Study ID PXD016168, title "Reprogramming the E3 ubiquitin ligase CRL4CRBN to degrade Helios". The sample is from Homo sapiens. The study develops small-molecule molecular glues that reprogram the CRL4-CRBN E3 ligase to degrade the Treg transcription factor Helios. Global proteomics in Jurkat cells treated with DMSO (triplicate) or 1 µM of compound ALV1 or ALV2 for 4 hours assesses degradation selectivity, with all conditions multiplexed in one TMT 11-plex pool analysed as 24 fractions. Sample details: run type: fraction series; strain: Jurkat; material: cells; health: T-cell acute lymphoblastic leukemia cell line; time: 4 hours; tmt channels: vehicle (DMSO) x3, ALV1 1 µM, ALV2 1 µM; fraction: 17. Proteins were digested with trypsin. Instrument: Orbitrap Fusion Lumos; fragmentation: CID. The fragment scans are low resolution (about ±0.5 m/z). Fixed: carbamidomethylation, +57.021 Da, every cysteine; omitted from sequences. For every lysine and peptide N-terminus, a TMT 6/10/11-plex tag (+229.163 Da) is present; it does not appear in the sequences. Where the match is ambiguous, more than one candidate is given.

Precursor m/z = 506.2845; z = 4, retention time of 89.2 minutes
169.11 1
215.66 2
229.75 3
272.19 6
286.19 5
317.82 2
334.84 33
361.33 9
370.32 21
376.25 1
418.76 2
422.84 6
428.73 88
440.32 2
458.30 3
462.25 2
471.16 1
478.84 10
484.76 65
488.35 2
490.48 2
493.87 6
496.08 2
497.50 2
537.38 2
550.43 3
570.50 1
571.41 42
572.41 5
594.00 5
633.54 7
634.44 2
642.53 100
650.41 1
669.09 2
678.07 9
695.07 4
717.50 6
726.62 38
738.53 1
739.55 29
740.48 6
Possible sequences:
1. MPLPAPSLSHQPPPAPR	very strong
Modifications: only the fixed ones; Formula: C89[13C]4H149N24[15N]O23S; Error: +0.3 ppm; Matched intensity: 93%; Bonds covered: 10 of 16; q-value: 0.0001; Source protein: YLP motif-containing protein 1 (YLPM1, P49750); Protein positions: 1793-1809; Organism: Homo sapiens; Measured neutral mass: 2021.109 Da; Residues whose order the peaks leave open: S9-Q11, P12-A15, P16-R17
Assignments: 642.53 y12++, 428.73 y12+++, 484.76 y14+++ or y9-H2O++, 571.41 b3, 726.62 y14++, 334.84 b4++, 739.55 b5, 370.32 b5++, 478.84 y14-H2O+++, 361.33 b1, 678.07 y13++, 633.54 y12-H2O++, 272.19 y2, 493.87 y9++, 717.50 y14-H2O++, 740.48 b5 isotope, 594.00 y11++, 572.41 b3 isotope, 695.07 b11++, 550.43 y10++, 458.30 b2, 317.82 y6++